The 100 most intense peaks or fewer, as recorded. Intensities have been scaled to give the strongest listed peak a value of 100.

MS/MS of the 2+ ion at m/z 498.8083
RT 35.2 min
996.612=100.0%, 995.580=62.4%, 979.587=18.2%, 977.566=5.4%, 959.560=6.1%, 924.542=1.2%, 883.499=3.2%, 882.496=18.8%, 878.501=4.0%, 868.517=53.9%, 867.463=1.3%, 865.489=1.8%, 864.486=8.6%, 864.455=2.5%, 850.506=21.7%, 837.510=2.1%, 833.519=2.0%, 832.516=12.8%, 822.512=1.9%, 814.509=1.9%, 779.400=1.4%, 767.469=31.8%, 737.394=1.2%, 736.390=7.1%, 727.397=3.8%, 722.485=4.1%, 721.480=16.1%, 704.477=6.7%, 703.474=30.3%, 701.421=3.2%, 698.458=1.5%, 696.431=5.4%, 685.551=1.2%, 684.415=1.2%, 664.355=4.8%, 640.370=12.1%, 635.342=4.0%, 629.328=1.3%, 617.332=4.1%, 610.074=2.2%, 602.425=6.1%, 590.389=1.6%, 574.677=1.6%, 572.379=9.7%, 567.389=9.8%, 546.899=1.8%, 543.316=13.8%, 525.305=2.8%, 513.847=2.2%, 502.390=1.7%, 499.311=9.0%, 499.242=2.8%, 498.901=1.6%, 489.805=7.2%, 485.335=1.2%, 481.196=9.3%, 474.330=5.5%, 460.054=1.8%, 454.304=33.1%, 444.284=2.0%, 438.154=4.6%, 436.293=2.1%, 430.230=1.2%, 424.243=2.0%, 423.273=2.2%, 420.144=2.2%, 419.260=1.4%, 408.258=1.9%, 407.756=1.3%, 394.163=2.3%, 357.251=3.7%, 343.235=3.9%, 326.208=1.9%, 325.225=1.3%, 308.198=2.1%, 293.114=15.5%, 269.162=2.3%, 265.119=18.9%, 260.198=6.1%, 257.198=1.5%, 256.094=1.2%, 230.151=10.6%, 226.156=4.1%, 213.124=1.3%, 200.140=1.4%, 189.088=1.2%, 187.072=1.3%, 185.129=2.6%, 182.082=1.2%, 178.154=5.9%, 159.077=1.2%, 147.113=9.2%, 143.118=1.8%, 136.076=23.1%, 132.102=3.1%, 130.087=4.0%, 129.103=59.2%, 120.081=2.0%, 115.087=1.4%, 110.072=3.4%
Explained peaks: 147.113 y1+, 260.198 y2+, 357.251 y3+, 454.304 y4+, 567.389 y5+, 696.431 y6+, 767.469 y7+, 868.517 y8+, 230.151 b2+, 430.230 b4+, 543.316 b5+, 640.370 b6+, 850.506 b8+, 129.103 y1-H2O+, 130.087 y1-NH3+, 436.293 y4-H2O+, 213.124 b2-NH3+, 525.305 b5-H2O+, 822.512 a8+, 489.805 p-H2O++, 996.612 p+, 308.198 int(LPP)
Suggested sequence: KTAELPPLK (prob. 0.99)
PTMs: none | Precursor mass error: +0.5 ppm | Explained intensity: 48% | Backbone bonds with an ion: 8 of 8 | From protein: Prostaglandin reductase 1 (PTGR1, Q14914) | Residues: 25-33 | Organism: Homo sapiens | Precursor neutral mass: 995.602 Da
Apparently also in the isolation window: YETKITKI, charge 2, m/z 498.29; its peaks: 132.102 y1+, 293.114 b2+, 394.163 b3+, 474.330 y4+, 602.425 y5+, 635.342 b5+, 703.474 y6+, 736.390 b6+, 832.516 y7+, 864.486 b7+

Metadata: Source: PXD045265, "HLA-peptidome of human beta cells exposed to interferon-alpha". The sample was prepared from Homo sapiens. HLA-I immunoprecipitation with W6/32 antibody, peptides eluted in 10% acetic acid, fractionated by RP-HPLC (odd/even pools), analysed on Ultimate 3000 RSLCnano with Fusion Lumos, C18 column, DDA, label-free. Recorded for this sample: strain: ECN90 beta-cell line; material: pancreatic beta cells; treatment: interferon-alpha; fraction: odd HPLC fractions pool. The peptides were measured without protease digestion.